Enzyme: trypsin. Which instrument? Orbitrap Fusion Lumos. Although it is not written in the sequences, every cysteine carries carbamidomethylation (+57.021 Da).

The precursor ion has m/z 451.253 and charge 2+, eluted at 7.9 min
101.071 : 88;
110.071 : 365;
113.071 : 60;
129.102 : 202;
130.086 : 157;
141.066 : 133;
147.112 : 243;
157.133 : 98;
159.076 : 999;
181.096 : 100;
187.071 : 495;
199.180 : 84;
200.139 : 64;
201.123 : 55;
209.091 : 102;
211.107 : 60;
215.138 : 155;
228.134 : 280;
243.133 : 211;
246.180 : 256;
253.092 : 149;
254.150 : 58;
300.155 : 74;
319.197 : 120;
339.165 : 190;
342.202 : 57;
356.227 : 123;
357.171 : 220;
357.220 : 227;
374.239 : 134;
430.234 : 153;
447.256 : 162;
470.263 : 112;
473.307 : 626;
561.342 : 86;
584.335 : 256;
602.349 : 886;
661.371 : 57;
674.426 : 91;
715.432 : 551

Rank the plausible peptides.
* DALEVQVK [0.99]

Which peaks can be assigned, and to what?
101.07: imm. Q; 129.10: y1-H2O; 130.09: y1-NH3; 147.11: y1; 159.08: a2; 187.07: b2; 200.14: VQ-CO internal; 215.14: LE-CO internal; 228.13: VQ internal; 243.13: LE internal; 246.18: y2; 300.16: b3; 342.20: LEV internal; 356.23: y3-H2O; 374.24: y3; 470.26: LEVQ internal; 473.31: y4; 584.34: y5-H2O; 602.35: y5; 715.43: y6

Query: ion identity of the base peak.
At m/z 159.076: a2, corresponding to the first 2 residues (DA), charge 1+, minus CO.

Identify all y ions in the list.
y1, y2, y3, y4, y5 and y6.

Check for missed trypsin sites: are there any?
It has none.

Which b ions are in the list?
b2 and b3.